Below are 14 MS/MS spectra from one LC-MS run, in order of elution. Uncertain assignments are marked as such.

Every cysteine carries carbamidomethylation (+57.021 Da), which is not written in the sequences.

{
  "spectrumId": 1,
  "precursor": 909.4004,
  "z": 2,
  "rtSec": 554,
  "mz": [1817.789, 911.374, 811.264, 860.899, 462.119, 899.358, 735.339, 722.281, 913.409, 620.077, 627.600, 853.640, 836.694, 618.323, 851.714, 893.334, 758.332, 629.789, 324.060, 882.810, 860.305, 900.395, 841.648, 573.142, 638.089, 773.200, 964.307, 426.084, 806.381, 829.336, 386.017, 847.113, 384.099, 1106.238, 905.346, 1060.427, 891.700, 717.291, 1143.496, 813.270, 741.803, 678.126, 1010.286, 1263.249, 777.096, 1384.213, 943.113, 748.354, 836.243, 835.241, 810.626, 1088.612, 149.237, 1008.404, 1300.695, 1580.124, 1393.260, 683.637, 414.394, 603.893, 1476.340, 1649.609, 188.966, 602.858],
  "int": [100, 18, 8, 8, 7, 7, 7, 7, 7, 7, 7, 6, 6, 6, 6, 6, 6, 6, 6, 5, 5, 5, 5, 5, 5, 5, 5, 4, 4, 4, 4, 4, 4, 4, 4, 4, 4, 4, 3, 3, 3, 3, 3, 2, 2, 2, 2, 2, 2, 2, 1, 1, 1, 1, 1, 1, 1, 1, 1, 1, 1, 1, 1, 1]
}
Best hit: unassigned

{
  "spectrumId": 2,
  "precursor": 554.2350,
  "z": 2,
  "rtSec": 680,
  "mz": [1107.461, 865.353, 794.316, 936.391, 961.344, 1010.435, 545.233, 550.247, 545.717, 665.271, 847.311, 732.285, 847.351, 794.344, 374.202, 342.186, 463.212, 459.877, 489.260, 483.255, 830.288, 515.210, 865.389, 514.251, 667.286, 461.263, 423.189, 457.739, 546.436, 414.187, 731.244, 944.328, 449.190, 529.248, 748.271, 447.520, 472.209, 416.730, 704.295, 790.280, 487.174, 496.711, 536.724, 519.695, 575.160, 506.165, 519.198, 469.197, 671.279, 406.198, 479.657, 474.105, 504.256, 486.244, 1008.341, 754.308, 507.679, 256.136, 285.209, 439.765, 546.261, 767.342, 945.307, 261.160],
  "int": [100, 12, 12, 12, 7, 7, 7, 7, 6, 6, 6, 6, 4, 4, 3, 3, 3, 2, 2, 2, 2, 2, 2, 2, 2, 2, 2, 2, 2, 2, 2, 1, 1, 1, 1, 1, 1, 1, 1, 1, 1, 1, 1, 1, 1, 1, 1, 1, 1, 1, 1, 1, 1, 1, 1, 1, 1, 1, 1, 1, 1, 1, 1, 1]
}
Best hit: unknown

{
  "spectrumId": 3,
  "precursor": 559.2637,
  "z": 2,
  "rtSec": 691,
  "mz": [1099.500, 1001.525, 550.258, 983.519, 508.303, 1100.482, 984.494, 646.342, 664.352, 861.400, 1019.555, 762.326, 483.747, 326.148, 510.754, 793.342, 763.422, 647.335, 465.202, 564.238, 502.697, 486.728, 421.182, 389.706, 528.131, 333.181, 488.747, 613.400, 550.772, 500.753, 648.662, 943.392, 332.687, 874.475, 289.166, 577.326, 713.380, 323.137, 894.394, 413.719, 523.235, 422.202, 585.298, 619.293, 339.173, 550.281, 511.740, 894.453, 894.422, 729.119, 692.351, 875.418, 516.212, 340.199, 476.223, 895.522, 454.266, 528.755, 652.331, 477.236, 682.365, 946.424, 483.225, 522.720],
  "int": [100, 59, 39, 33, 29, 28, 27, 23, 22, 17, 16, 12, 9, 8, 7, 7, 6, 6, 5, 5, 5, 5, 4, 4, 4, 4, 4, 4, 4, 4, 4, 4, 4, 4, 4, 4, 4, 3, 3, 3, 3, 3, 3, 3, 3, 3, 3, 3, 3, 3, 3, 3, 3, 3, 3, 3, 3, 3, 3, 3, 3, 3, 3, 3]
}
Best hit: QQVSS(ph)PVHR
Estimated confidence: probable, 85%
Monoisotopic mass: 1116.5077 Da
Cleavages seen: 4 of 8
Organism: Homo sapiens
Ions assigned:
289.166,y5-H3PO4 2+
339.173,b3-NH3
422.202,y7-H2O 2+
486.728,y8-NH3 2+
508.303,y4
550.258,p-H2O 2+
577.326,y5-H3PO4
664.352,y6-H3PO4
762.326,y6
763.422,y7-H3PO4
861.400,y7
943.392,b8

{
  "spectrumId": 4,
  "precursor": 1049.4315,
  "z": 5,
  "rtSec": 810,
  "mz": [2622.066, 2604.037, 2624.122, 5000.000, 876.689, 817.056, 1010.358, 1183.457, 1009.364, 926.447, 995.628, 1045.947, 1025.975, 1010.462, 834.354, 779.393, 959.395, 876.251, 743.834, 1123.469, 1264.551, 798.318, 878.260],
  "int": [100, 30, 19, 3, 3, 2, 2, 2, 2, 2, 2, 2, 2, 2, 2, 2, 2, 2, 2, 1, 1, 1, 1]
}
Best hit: no reliable match

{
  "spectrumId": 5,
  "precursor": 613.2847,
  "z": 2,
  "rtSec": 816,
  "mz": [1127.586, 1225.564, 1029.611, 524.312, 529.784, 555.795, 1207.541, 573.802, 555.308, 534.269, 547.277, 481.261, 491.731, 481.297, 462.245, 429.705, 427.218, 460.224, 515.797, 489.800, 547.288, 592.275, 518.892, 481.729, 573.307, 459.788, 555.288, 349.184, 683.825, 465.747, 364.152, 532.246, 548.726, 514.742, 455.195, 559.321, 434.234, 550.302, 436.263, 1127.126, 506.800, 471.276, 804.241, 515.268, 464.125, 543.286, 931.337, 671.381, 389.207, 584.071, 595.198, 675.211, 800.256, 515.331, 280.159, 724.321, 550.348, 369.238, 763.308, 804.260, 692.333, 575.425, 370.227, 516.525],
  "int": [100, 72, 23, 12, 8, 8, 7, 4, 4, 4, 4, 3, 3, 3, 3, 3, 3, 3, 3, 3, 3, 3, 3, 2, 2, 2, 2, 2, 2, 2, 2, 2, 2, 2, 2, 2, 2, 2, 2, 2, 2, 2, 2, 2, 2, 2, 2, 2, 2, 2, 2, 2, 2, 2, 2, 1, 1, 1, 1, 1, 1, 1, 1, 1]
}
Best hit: no reliable match

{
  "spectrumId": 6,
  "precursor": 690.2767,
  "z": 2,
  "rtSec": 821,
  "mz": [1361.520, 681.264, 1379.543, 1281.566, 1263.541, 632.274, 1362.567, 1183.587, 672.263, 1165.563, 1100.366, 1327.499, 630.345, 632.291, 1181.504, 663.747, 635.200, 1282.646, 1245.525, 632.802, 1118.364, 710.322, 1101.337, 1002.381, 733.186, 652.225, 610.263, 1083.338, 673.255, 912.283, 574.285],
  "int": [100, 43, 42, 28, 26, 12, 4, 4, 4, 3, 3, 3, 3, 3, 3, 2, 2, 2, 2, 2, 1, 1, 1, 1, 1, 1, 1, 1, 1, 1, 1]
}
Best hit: no confident match

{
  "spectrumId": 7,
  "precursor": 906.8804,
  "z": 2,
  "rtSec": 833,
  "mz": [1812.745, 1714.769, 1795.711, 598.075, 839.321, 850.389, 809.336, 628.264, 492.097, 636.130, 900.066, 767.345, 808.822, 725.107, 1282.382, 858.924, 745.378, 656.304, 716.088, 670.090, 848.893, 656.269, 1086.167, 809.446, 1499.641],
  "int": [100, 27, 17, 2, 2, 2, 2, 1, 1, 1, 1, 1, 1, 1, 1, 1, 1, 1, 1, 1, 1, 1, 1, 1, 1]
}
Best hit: unknown

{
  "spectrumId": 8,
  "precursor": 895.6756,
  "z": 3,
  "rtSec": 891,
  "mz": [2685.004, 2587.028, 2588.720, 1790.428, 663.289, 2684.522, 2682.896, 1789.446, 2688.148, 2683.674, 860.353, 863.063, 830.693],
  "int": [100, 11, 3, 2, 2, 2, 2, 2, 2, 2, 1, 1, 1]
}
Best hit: unidentified

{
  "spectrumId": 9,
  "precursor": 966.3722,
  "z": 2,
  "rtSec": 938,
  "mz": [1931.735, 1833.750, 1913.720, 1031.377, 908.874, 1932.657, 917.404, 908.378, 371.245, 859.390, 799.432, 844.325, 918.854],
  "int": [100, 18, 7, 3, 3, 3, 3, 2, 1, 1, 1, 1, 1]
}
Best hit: unidentified

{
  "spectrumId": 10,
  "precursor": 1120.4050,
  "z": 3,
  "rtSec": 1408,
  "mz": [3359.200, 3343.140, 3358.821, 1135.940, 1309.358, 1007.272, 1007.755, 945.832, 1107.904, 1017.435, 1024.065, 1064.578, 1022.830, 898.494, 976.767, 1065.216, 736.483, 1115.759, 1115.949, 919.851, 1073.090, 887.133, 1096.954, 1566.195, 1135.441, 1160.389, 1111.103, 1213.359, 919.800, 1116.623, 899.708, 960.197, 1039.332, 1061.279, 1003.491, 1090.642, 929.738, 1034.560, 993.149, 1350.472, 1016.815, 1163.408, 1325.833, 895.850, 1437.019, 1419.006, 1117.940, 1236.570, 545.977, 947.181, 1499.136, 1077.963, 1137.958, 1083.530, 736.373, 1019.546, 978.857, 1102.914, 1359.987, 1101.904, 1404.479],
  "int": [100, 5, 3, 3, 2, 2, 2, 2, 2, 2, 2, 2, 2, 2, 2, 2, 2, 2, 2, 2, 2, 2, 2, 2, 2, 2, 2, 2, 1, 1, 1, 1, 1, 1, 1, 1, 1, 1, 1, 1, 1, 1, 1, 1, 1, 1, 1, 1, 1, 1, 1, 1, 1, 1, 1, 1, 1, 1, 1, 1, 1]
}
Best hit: no peptide assigned

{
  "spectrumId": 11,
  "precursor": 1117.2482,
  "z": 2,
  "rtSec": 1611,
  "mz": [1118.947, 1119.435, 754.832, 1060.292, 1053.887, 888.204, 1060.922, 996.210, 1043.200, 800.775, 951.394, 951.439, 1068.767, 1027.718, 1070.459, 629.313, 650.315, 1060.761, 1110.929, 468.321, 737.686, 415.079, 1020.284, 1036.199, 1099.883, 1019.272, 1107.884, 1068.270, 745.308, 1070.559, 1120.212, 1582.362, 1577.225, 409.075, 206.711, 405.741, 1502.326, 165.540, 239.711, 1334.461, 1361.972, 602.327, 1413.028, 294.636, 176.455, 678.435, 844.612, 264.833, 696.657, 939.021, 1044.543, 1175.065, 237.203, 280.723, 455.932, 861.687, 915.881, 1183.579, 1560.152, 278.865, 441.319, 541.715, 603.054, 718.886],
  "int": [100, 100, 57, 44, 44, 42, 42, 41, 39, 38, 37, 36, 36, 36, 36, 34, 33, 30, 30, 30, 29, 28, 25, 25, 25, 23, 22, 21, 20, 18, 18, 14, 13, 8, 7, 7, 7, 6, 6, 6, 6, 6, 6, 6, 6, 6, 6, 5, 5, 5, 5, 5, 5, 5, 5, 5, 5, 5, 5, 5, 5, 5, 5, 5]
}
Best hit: not identified

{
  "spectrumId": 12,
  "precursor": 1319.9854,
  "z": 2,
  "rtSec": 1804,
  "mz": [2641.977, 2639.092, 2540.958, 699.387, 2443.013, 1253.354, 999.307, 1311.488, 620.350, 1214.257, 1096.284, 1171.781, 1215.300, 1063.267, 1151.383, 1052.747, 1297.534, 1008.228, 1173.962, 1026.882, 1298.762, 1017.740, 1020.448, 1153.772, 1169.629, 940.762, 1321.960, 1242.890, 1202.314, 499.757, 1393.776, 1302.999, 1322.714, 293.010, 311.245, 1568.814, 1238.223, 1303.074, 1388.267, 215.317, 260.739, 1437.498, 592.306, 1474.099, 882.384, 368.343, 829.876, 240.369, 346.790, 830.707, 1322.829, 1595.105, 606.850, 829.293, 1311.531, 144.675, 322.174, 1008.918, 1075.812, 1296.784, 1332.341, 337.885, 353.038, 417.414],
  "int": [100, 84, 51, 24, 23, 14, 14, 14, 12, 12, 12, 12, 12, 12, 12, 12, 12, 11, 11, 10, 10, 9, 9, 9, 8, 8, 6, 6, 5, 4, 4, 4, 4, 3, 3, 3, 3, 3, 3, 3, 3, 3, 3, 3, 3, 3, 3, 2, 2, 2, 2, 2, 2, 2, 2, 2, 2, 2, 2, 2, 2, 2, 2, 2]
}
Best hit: no confident match

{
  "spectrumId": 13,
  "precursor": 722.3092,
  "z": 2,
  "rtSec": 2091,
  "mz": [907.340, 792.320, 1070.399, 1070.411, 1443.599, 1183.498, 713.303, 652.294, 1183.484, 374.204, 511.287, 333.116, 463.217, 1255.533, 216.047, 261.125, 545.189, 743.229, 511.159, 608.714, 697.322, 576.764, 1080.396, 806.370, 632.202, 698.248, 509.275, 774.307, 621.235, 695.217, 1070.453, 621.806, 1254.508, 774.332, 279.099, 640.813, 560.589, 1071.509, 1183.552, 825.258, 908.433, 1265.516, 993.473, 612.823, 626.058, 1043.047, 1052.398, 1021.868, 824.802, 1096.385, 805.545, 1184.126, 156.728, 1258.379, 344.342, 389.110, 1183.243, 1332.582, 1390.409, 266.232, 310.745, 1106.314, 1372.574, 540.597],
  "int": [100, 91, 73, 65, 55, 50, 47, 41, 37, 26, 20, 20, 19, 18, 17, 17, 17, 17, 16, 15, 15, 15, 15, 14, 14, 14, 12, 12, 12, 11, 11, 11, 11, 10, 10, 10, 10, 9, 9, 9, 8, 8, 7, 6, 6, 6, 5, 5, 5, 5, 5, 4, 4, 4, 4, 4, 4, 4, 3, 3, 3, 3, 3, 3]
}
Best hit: unidentified

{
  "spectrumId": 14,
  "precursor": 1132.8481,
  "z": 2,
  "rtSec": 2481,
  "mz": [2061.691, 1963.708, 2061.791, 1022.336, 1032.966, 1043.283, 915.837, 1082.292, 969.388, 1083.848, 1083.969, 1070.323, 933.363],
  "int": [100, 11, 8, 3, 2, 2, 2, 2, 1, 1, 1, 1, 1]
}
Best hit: no peptide assigned

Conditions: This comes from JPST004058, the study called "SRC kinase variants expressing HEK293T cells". Species sampled: Homo sapiens. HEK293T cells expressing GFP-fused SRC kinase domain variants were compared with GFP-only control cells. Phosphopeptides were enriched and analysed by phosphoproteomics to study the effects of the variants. Recorded for this sample: strain: HEK293T; material: cell lysate; extract: TiO2 phosphopeptide enrichment. The protease here was trypsin.